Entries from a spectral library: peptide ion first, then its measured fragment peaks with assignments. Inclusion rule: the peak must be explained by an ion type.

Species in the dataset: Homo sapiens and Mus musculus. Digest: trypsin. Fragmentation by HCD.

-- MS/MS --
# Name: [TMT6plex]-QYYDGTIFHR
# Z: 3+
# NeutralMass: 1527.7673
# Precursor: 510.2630
110.07 [54.4] (imm(H))
120.08 [8.0] (imm(F))
136.08 [89.1] (imm(Y))
158.09 [5.2] (y1-NH3)
175.12 [46.5] (y1)
230.13 [6.0] (y3++)
230.17 [61.1] (whole tag)
257.14 [4.4] (FH-CO internal)
279.10 [8.5] (YD internal)
285.13 [13.2] (FH internal)
286.67 [4.1] (y4++)
295.15 [13.2] (y2-NH3)
312.18 [26.3] (y2)
330.23 [15.1] (a1)
358.23 [90.4] (b1)
442.22 [9.0] (y3-NH3)
459.25 [78.5] (y3)
493.30 [23.2] (a2)
521.29 [100.0] (b2)
572.33 [38.0] (y4)
656.36 [7.4] (a3)
673.38 [10.1] (y5)
684.36 [16.9] (b3)
712.39 [5.5] (y6-H2O)
730.40 [25.6] (y6)
799.38 [27.2] (b4)
827.41 [5.4] (y7-H2O)
845.43 [17.0] (y7)
856.40 [18.1] (b5)
929.46 [6.5] (a6)
939.44 [8.4] (b6-H2O)
957.45 [10.1] (b6)
Chance of being right: 0.99